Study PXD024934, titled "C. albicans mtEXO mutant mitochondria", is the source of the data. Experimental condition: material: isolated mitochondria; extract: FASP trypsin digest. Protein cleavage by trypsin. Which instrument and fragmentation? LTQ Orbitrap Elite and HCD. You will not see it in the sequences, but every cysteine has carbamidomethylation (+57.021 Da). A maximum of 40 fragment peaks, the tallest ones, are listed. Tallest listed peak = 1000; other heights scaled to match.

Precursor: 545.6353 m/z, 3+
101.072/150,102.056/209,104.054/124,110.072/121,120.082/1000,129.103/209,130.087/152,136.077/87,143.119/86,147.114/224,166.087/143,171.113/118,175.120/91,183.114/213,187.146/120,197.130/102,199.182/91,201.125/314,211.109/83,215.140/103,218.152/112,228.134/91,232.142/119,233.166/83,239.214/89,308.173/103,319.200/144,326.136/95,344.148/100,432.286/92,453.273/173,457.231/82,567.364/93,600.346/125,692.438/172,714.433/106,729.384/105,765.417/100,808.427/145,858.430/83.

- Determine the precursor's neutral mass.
  1633.884 Da, where the mass equals 3 times (m/z − 1.00728).

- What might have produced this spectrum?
  EVDIINQMFLLTAK (99%)

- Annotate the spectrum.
    101.072 immonium Q
  102.056 a1
  104.054 immonium M
  120.082 immonium F
  129.103 y1-H2O
  130.087 y1-NH3
  147.114 y1
  187.146 int LT-CO
  197.130 int LT-H2O
  201.125 a2
  211.109 b2-H2O
  215.140 int LT
  218.152 y2
  228.134 int IN
  319.200 y3
  326.136 b3-H2O
  344.148 b3
  432.286 y4
  457.231 b4
  692.438 y6

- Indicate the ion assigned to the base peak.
  You are looking at immonium F at m/z 120.082, which corresponds to the immonium ion of phenylalanine.

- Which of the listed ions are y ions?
  y1, y2, y3, y4 and y6.